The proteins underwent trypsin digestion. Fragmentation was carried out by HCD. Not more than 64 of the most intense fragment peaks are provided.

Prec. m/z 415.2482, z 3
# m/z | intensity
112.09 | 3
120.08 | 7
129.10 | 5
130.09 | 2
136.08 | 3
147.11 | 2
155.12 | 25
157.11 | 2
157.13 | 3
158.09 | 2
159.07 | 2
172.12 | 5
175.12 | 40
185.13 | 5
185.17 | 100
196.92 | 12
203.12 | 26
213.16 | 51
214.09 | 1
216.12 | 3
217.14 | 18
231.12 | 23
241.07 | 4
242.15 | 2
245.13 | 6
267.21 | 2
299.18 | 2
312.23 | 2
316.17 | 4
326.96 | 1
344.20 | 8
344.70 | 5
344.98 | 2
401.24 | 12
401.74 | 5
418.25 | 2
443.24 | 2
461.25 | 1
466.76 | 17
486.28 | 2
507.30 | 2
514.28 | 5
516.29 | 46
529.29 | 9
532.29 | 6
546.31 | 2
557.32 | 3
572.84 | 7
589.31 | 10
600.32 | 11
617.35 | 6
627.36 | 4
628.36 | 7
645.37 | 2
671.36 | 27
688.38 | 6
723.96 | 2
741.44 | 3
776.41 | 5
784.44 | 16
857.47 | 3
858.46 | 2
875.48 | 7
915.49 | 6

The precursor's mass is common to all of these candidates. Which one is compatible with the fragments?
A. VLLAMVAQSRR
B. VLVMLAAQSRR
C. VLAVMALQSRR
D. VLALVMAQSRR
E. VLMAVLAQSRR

Answer: B
A count of matched b and y ions gives 7 for A, 12 for B, 6 for C, 7 for D and 8 for E.

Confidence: 99%
Peak identities: 112.09 immonium R-NH3; 157.11 y1-H2O; 157.13 internal-LA-CO; 158.09 y1-NH3; 175.12 y1; 185.13 internal-LA; 185.17 a2; 203.12 internal-VM-CO; 213.16 b2; 217.14 internal-ML-CO; 231.12 internal-VM; 245.13 internal-ML; 312.23 b3; 316.17 internal-MLA; 344.20 internal-LVM; 344.70 y6++; 401.24 y7++; 418.25 y3; 466.76 y8++; 507.30 y9-H2O++; 516.29 y9++; 529.29 y4-NH3; 546.31 y4; 572.84 y10++; 600.32 y5-NH3; 617.35 y5; 671.36 y6-NH3; 688.38 y6; 784.44 y7-NH3; 915.49 y8-NH3